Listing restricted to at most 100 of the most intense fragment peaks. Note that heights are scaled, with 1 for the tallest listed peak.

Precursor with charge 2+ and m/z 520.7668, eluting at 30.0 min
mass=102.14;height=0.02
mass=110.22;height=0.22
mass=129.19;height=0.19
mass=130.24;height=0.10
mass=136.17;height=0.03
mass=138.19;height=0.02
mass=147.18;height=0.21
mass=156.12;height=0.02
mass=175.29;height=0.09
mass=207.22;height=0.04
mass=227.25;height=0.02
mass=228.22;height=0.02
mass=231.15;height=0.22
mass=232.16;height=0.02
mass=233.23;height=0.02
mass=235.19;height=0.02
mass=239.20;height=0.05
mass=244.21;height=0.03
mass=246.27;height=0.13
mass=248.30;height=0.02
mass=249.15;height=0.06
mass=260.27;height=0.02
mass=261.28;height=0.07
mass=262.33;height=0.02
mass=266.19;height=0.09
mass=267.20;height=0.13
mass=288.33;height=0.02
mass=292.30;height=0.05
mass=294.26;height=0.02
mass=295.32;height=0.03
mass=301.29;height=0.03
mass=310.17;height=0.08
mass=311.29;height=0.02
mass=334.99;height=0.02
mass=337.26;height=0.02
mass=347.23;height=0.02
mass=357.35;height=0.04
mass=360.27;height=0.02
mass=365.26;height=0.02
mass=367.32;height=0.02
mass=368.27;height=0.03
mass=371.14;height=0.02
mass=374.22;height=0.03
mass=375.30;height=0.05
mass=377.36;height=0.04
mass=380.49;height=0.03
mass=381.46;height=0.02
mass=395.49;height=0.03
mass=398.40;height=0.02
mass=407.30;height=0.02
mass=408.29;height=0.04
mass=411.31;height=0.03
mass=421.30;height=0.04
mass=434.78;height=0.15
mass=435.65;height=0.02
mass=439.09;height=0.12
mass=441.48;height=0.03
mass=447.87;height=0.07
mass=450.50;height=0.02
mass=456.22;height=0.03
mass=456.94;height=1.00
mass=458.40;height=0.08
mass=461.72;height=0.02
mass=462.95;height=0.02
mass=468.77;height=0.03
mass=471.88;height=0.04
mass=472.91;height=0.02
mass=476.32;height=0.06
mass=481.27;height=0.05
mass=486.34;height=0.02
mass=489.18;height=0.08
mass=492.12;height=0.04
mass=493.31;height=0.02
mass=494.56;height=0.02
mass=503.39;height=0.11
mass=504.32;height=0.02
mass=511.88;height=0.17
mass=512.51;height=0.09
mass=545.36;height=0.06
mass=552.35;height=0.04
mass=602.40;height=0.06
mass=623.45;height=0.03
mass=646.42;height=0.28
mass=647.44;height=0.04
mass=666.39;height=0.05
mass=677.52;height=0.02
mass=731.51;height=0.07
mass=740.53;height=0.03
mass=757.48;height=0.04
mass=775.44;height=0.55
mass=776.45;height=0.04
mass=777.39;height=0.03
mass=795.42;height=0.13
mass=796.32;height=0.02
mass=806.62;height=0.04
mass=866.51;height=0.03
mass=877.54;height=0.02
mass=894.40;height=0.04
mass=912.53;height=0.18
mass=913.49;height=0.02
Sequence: KHETSPWR (near certain, 98%)
Modifications: none | Chemical formula: C46H69N15O13 | Calculated mass: 1039.5199 Da | Mass error: -0.8 ppm | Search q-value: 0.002 | Measured neutral mass: 1039.519 Da | Residues whose order the peaks leave open: P6-W7
Matched peaks: Imm-H at 110.22, y1 at 175.29, b2-H2O at 248.30, b2-NH3 at 249.15, b2 at 266.19, b3-H2O at 377.36, y7++ at 456.94, y3 at 458.40, precursor-H2O++ at 511.88, y4 at 545.36, y5 at 646.42, y5 isotope at 647.44, y6-H2O at 757.48, y6 at 775.44, y6 isotope at 776.45, b7 at 866.51, y7 at 912.53, y7 isotope at 913.49

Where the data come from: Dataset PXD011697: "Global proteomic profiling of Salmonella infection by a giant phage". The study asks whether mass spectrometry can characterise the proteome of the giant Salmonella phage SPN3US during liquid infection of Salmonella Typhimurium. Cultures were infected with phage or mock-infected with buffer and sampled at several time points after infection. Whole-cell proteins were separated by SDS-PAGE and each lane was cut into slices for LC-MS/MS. The enzyme used for digestion was trypsin. Which instrument? Orbitrap Fusion Lumos. Expect fragment mass errors of up to 0.5 m/z.